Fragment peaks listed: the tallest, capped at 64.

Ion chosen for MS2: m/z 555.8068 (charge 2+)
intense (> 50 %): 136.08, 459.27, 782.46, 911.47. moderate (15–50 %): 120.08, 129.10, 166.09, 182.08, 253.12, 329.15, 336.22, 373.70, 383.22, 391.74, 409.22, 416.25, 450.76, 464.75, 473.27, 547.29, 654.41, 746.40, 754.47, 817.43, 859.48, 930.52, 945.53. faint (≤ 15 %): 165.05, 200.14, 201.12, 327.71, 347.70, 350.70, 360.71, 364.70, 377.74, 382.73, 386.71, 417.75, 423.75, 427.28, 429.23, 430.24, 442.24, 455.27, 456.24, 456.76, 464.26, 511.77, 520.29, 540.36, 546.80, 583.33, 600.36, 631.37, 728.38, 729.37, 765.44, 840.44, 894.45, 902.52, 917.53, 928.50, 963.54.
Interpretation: AKARLNQYF
Conf.: confident, 99%
Monoisotopic mass: 1109.5982 Da | Precursor mass error: +0.8 ppm | Intensity explained: 48% | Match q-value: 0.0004 | Protein match: ATP-dependent RNA helicase A (DHX9, Q08211) | Protein's organism: Homo sapiens | Neutral mass: 1109.599 Da
Interpreted peaks: 120.08 -> imm F, 136.08 -> imm Y, 166.09 -> y1+, 200.14 -> b2+, 327.71 -> b6++, 329.15 -> y2+, 382.73 -> b7-H2O++, 383.22 -> b7-NH3++, 391.74 -> b7++, 427.28 -> b4+, 455.27 -> int. ARLN, 456.24 -> y7++, 464.26 -> b8-H2O++, 464.75 -> b8-NH3++, 473.27 -> b8++, 511.77 -> y8-NH3++, 520.29 -> y8++, 540.36 -> b5+, 546.80 -> precursor-H2O++, 547.29 -> precursor-NH3++, 654.41 -> b6+, 754.47 -> a7+, 765.44 -> b7-NH3+, 782.46 -> b7+, 840.44 -> y6+, 894.45 -> y7-NH3+, 911.47 -> y7+, 917.53 -> a8+, 928.50 -> b8-NH3+, 945.53 -> b8+
Probably mixed in: RKQFADIAY (2+), giving 182.08 -> y1+, 253.12 -> y2+, 631.37 -> b5+, 746.40 -> b6+, 859.48 -> b7+, 930.52 -> b8+

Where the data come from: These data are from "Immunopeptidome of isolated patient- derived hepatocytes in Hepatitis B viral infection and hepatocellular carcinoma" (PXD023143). The sample is from Homo sapiens. Conditions of this sample: extract: HLA-I bound peptides (immunoprecipitation). There was no protease digestion in this experiment. For these measurements the instrument was Orbitrap Fusion Lumos and fragmentation was done by HCD.